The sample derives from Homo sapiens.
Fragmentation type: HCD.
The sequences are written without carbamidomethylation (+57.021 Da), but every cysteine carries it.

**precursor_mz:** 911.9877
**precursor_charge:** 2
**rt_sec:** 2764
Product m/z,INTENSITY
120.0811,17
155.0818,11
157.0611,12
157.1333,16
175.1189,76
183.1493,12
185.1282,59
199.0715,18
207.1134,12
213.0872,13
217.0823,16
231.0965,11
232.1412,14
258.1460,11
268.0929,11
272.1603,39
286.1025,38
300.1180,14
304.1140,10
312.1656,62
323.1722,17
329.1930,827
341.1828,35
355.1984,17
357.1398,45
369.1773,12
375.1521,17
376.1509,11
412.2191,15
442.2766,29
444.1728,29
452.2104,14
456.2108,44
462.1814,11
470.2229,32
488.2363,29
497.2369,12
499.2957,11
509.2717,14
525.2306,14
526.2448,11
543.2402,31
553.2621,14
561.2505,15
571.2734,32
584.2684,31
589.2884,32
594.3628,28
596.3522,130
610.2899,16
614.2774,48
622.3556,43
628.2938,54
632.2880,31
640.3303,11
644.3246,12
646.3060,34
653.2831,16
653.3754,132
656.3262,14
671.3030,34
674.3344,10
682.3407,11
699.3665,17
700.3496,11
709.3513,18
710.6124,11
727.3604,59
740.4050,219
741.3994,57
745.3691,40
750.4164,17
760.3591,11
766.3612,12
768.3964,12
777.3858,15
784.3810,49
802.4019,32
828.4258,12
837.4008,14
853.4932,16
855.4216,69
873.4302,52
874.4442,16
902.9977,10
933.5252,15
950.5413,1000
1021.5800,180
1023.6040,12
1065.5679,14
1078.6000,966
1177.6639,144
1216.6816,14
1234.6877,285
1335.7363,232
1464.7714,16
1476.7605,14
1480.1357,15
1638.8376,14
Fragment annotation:
ion	m/z
y1 +R	175.1189
y2 +G	232.1412
y3 +P	329.1930
y4 +I	442.2766
y5 +G	499.2957
y6 +P	596.3522
y7 +G	653.3754
y8 +S	740.4050
y9 +I	853.4932
y10 +P	950.5413
y11 +A	1021.5800
y12 +G	1078.6000
y13 +V	1177.6639
y14 +G	1234.6877
y15 +T	1335.7363
y16 +E	1464.7714
y18 +SS	1638.8376
b2 +LA	185.1282
b3 +S	272.1603
b5 +SE	488.2363
b6 +T	589.2884
b7 +G	646.3060
b8 +V	745.3691
b9 +G	802.4019
b10 +A	873.4302
y3-NH3	312.1656
y10-NH3	933.5252
y14-H2O	1216.6816
b4-H2O	341.1828
b5-H2O	470.2229
b6-H2O	571.2734
b7-H2O	628.2938
b8-H2O	727.3604
b9-H2O	784.3810
b10-H2O	855.4216
b12-H2O	1065.5679
b17-H2O	1476.7605
a2	157.1333
int GP	155.0818
int SE-H2O	199.0715
int ET-H2O	213.0872
int SE	217.0823
int ET	231.0965
int TGV	258.1460
int SSE-H2O	286.1025
int SSE	304.1140
int PISG	355.1984
int ASSE	375.1521
int PISGPG	509.2717
Possible peptides:
1. LASSETGVGAPISGPGIPGR (prob. 0.99)
Mods: none; Molecular formula: C78H131N23O27; Error: +1.3 ppm; Explained intensity: 85%; Bond coverage: 18 of 19; Protein: Chitinase-3-like protein 1 (CHI3L1, P36222); Residues: 267-286; Protein's organism: Homo sapiens; Precursor neutral mass: 1821.961 Da; Order not fixed by the main ion series: L1-A2